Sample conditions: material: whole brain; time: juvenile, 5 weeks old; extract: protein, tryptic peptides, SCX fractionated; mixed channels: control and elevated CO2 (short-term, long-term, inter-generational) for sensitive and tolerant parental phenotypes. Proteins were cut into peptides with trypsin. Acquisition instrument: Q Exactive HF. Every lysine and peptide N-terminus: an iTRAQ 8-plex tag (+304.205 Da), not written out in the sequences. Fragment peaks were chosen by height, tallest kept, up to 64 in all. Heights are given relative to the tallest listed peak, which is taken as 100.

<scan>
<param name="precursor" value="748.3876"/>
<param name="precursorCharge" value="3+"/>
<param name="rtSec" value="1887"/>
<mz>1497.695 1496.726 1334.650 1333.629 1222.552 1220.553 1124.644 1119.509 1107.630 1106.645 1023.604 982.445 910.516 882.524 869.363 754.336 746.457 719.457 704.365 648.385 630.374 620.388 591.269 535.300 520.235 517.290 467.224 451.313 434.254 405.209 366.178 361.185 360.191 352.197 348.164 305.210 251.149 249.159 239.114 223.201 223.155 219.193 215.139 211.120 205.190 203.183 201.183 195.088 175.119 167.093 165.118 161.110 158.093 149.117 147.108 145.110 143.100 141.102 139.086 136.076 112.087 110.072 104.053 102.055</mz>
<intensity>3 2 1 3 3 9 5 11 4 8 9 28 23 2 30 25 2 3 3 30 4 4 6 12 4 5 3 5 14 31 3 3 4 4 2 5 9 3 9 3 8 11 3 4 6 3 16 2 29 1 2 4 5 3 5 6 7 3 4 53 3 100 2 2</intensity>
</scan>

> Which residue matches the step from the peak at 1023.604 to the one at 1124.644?
A difference of 101.040 is observed; it matches threonine (T), residue mass 101.048.

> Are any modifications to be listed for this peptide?
The answer is no.

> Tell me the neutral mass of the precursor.
That works out to 2242.141 Da: (m/z − 1.00728) × 3.

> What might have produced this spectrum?
ETLVYLTHLDYADTER, probability 99%

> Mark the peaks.
175.119 → y1
405.209 → y3
520.235 → y4
591.269 → y5
754.336 → y6
869.363 → y7
982.445 → y8
1119.509 → y9
1220.553 → y10
1333.629 → y11
434.254 → b1
535.300 → b2
648.385 → b3
910.516 → b5
1023.604 → b6
1124.644 → b7
158.093 → y1-NH3
517.290 → b2-H2O
630.374 → b3-H2O
1106.645 → b7-H2O
620.388 → a3
882.524 → a5
211.120 → internal-TH-CO
215.139 → internal-TL
223.155 → internal-HL-CO
239.114 → internal-TH
251.149 → internal-HL
352.197 → internal-LTH
366.178 → internal-HLD
467.224 → internal-THLD
102.055 → imm(E)
110.072 → imm(H)
112.087 → imm(R-NH3)
136.076 → imm(Y)
305.210 → cleaved tag

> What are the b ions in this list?
b1, b2, b3, b5, b6 and b7.

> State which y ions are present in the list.
y1, y3, y4, y5, y6, y7, y8, y9, y10 and y11.

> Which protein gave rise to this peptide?
Exportin-1 (A0A3Q1EGB9), residues 459 to 474 (not unique: other genes encoding it, 2).